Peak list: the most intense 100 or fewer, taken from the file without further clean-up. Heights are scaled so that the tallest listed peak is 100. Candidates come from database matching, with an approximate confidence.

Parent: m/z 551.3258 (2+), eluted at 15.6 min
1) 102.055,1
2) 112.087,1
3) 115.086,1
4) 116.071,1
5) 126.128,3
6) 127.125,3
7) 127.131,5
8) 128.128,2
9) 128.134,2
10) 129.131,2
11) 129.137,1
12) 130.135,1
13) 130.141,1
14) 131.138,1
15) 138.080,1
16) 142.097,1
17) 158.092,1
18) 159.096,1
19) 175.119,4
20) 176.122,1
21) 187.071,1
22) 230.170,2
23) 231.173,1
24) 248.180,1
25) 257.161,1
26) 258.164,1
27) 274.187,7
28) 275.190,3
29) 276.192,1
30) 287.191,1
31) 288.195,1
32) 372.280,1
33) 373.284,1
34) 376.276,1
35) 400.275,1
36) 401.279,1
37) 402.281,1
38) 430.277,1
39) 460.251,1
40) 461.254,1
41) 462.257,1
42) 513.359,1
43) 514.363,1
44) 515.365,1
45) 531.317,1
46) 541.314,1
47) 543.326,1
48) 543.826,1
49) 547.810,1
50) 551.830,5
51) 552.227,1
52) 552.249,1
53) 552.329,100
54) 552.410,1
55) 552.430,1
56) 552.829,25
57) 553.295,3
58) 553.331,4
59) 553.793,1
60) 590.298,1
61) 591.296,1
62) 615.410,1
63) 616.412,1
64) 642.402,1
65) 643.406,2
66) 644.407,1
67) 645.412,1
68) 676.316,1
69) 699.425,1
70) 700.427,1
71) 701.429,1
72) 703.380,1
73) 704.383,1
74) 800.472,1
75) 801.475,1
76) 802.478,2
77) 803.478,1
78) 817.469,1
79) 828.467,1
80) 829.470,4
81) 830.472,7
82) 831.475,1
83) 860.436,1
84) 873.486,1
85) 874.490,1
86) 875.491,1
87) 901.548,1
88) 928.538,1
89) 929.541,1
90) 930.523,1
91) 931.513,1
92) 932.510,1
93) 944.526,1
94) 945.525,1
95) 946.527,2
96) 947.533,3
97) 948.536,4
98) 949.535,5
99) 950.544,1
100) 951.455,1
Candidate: [+229.1629]-GIIEGEVR - 99%
Elemental formula: C45[13C]4H85N12[15N]O15
Theoretical neutral mass: 1100.6393 Da
Bonds covered: 7 of 7
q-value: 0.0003
Protein match: Band 7 domain-containing protein (CTHT_0019930, G0S372)
Protein positions: 143-150
Precursor neutral mass: 1100.637 Da
Order not shown by the fragments: none
Peak labels: 102.06: Imm-E | 112.09: Imm-R-NH3 | 126.13: tag reporter | 127.13: tag reporter | 127.13: tag reporter | 128.13: tag reporter | 128.13: tag reporter | 129.13: tag reporter | 129.14: tag reporter | 130.14: tag reporter | 130.14: tag reporter | 131.14: tag reporter | 158.09: y(1)-NH3 | 159.10: y(1)-NH3 isotope | 175.12: y(1) | 176.12: y(1) isotope | 230.17: intact tag | 231.17: intact tag isotope | 257.16: y(2)-NH3 | 274.19: y(2) | 287.19: b(1) | 288.20: b(1) isotope | 372.28: a(2) | 400.28: b(2) | 460.25: y(4) | 513.36: b(3) | 642.40: b(4) | 699.43: b(5) | 800.47: a(6) | 828.47: b(6)

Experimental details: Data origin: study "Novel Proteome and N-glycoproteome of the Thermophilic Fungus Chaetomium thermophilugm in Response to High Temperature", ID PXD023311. The sample derives from Thermochaetoides thermophila. Recorded for this sample: strain: CGMCC 3.17990; material: mycelium; medium: CCM medium; time: 3 days growth; temperature: 30, 50 and 55 °C mixed in one TMT set; fraction: 8. The enzyme used for digestion was trypsin. The fragmentation method was HCD, and the measurements were made on Q Exactive Plus.